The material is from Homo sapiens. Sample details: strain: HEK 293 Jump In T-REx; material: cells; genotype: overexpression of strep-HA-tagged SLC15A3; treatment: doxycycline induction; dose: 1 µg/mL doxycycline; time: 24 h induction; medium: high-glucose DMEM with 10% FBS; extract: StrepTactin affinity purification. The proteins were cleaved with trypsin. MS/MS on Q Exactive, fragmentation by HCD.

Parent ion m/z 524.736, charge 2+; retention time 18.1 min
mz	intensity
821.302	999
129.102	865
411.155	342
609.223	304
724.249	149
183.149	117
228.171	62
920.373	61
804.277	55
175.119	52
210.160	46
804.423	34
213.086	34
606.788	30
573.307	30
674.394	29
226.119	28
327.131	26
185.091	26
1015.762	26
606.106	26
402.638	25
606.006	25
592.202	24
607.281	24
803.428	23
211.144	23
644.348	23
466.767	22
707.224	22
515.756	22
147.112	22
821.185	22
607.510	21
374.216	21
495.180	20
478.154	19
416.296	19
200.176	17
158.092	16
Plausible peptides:
- KVPDNC(cam)C(cam)R: 99%
Mods: carbamidomethylation on C6 and carbamidomethylation on C7; Cleavages seen: 6 of 7; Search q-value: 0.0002; Protein: 3-hydroxy-3-methylglutaryl-coenzyme A reductase (HMGCR, P04035); Precursor neutral mass: 1047.457 Da; Residues whose order the peaks leave open: none
Assignments:
| m/z | ion |
|---|---|
| 158.092 | y1-NH3+ |
| 175.119 | y1+ |
| 185.091 | internal PD-CO |
| 200.176 | a2+ |
| 210.160 | b2-H2O+ |
| 211.144 | b2-NH3+ |
| 213.086 | internal PD |
| 228.171 | b2+ |
| 327.131 | internal PDN |
| 402.638 | y6-NH3++ |
| 411.155 | y6++ |
| 478.154 | y3-NH3+ |
| 495.180 | y3+ |
| 592.202 | y4-NH3+ |
| 609.223 | y4+ |
| 707.224 | y5-NH3+ |
| 724.249 | y5+ |
| 804.277 | y6-NH3+ |
| 821.302 | y6+ |
| 920.373 | y7+ |